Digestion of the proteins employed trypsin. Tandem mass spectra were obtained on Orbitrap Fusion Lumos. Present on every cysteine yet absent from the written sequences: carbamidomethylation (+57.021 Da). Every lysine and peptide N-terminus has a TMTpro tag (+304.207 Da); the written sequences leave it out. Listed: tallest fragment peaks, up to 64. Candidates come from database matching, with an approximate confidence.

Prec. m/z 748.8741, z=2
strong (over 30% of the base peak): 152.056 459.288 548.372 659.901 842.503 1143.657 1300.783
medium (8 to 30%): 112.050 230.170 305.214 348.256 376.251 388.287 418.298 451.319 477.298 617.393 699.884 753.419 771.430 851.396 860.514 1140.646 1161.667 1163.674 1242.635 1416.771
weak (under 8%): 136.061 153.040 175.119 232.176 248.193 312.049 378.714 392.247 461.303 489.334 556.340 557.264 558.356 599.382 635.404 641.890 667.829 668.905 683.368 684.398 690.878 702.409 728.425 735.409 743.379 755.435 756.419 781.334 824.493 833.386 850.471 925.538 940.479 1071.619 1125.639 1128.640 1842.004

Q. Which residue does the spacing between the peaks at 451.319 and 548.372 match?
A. They sit 97.053 apart, and that matches proline (P) (residue mass 97.053).

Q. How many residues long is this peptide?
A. 7 amino acid residues.

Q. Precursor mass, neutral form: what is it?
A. Multiplying (m/z − 1.00728) by 2 gives a neutral mass of 1495.734 Da.

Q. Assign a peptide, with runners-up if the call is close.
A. AT[Phospho]PQS[Phospho]PK
How sure: near certain, 99%
Other candidates: none found

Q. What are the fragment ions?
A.
* 451.319 = y1 +K
* 548.372 = y2 +P
* 940.479 = y5 +PQS[Phospho]
* 376.251 = b1 +A
* 557.264 = b2 +T[Phospho]
* 617.393 = y3-H3PO4
* 842.503 = y5-H3PO4
* 459.288 = b2-H3PO4
* 556.340 = b3-H3PO4
* 684.398 = b4-H3PO4
* 851.396 = b5-H3PO4
* 348.256 = a1
* 699.884 = prec-H3PO4++
* 305.214 = whole tag

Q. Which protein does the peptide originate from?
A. Inner centromere protein (Incenp, Q9WU62), residues 214 to 220.

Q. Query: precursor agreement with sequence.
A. The error is +0.2 ppm, given a calculated m/z of 748.8740.

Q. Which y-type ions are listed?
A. y1, y2 and y5.

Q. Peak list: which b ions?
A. b1 and b2.